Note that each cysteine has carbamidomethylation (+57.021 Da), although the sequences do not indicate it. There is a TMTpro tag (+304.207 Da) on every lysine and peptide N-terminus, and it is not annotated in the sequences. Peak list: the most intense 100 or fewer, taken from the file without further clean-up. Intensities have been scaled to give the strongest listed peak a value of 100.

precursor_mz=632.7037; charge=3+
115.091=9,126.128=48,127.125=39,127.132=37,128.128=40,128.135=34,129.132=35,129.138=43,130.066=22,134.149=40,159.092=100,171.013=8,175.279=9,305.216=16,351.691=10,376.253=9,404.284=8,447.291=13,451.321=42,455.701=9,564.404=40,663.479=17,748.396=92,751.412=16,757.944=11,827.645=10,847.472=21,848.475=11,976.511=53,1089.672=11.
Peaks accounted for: 451.32 is y1, 564.40 is y2, 663.48 is y3, 376.25 is b1, 447.29 is b2, 748.40 is b4, 847.47 is b5, 976.51 is b6, 159.09 is imm. W, 305.22 is tag ion, 126.13 is reporter ion, 127.13 is reporter ion, 127.13 is reporter ion, 128.13 is reporter ion, 128.14 is reporter ion, 129.13 is reporter ion, 129.14 is reporter ion, 134.15 is reporter ion, 848.48 is b5 iso1
ID: AAWDVEWAVLK
Probability: 0.99
Alternative assignments: n/a
PTMs: only the fixed ones
Matched intensity: 86%
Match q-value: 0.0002
Protein's organism: Mus musculus
Observed mass: 1895.089 Da

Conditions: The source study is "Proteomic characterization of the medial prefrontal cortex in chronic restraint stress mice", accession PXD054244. The sample under study is from Mus musculus. Conditions of this sample: material: medial prefrontal cortex. The protease here was trypsin. MS/MS acquired on Orbitrap Fusion Lumos.